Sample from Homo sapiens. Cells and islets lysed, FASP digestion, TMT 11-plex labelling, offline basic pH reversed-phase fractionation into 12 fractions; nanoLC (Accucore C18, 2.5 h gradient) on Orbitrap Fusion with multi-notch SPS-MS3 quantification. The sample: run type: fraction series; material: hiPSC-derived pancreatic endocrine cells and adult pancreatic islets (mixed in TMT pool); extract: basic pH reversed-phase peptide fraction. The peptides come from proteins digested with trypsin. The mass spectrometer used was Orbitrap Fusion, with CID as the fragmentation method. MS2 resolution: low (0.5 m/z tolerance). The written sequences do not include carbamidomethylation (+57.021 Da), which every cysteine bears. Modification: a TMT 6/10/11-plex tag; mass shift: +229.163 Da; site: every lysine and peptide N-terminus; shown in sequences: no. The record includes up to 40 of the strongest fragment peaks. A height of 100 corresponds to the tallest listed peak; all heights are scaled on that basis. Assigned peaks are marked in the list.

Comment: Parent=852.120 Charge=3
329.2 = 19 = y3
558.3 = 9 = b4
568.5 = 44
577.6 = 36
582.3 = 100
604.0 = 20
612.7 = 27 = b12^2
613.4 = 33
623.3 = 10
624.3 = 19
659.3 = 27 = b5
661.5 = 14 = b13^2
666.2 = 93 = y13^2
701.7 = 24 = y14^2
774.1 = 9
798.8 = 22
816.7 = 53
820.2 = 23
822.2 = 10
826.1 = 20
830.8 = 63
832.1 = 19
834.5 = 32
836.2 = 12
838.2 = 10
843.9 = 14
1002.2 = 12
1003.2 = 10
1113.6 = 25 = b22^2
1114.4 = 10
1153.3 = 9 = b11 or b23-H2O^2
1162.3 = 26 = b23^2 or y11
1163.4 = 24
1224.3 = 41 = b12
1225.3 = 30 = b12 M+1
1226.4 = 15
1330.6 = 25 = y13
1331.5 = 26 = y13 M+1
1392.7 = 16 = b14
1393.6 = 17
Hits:
- GDGVTPPAGTAAPAPPPLSQDVPGR (highly likely)
Molecular formula: C109[13C]4H181N30[15N]O36 | Theoretical neutral mass: 2553.3390 Da | Matched intensity: 39% | Bonds covered: 7 of 24 | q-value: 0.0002 | Neutral mass: 2553.338 Da